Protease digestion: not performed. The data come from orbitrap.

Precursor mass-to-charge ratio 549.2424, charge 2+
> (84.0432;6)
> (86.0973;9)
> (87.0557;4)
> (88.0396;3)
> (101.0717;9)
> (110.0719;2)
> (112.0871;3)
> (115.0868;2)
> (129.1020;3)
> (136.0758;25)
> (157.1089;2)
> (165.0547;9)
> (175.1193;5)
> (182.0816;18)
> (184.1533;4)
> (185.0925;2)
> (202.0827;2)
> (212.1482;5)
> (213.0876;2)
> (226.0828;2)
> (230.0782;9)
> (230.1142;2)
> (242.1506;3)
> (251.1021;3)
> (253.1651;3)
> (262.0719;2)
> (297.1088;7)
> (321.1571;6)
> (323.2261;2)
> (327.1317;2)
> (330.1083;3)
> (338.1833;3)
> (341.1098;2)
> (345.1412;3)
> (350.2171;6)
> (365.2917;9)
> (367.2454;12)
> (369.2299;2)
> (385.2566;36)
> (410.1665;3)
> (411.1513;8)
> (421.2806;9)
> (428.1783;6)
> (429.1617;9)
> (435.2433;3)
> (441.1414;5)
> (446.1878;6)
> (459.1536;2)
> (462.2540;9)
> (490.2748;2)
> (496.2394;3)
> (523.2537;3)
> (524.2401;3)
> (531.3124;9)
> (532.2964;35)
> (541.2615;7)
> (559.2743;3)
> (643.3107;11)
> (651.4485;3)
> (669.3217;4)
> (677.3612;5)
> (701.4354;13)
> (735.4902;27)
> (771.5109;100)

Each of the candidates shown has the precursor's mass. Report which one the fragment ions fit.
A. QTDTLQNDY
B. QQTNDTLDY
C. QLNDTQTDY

The answer is A. b and y ion matches: 7 for A, 2 for B and 3 for C.

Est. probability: 0.99
Fragment annotation: 84.04 is immonium Q-NH3 | 86.10 is immonium L/I | 87.06 is immonium N | 88.04 is immonium D | 101.07 is a1 | 136.08 is immonium Y | 182.08 is y1 | 213.09 is b2-NH3 | 230.11 is b2 | 297.11 is y2 | 327.13 is b3-H2O | 345.14 is b3 | 411.15 is y3 | 428.18 is b4-H2O | 429.16 is b4-NH3 | 446.19 is b4 | 541.26 is b5-H2O | 559.27 is b5 | 669.32 is b6-H2O